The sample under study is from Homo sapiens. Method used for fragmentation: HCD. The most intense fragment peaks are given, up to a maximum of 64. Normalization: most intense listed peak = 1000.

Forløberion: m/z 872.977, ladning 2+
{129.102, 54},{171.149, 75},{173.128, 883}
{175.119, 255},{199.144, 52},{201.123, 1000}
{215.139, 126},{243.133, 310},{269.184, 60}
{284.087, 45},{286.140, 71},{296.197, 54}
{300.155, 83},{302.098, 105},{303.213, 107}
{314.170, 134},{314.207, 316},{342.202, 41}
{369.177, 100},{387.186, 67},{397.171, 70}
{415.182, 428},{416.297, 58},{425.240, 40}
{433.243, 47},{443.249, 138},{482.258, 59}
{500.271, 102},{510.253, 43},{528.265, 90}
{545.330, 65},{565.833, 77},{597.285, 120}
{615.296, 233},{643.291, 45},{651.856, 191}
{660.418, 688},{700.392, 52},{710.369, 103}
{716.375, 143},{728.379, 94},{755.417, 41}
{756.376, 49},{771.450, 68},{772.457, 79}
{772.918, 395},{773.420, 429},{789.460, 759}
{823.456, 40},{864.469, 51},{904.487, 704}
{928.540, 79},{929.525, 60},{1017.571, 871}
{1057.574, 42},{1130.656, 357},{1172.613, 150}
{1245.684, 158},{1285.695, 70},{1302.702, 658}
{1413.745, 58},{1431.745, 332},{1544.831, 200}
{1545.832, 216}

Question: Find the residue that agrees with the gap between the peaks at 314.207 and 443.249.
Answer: Observed difference: 129.042. Matching residue: glutamate (E). Residue mass: 129.043.

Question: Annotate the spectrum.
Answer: a2 = 173.128; y1 = 175.119; b2 = 201.123; internal LE-28 = 215.139; internal LE = 243.133; internal EGD-18 = 284.087; internal GDI = 286.140; b3-18 = 296.197; internal LEG = 300.155; internal EGD = 302.098; y2 = 303.213; b3 = 314.207; internal VLE = 342.202; internal LEGD = 415.182; y3 = 416.297; b4-18 = 425.240; b4 = 443.249; b5-18 = 482.258; b5 = 500.271; y9(2+) = 565.833; b6-18 = 597.285; b6 = 615.296; y11(2+) = 651.856; y5 = 660.418; b7-18 = 710.369; y12(2+) = 716.375; b7 = 728.379; y6-18 = 771.450; y13(2+) = 772.918; y13(2+)+i = 773.420; y6 = 789.460; b8-18 = 823.456; precursor-17(2+) = 864.469; y7 = 904.487; y8 = 1017.571; y9 = 1130.656; y10 = 1245.684; y11 = 1302.702; y12-18 = 1413.745; y12 = 1431.745; y13 = 1544.831; y13+i = 1545.832

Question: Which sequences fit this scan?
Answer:
  TVLEGDILDEPFLKR (confidence 99%)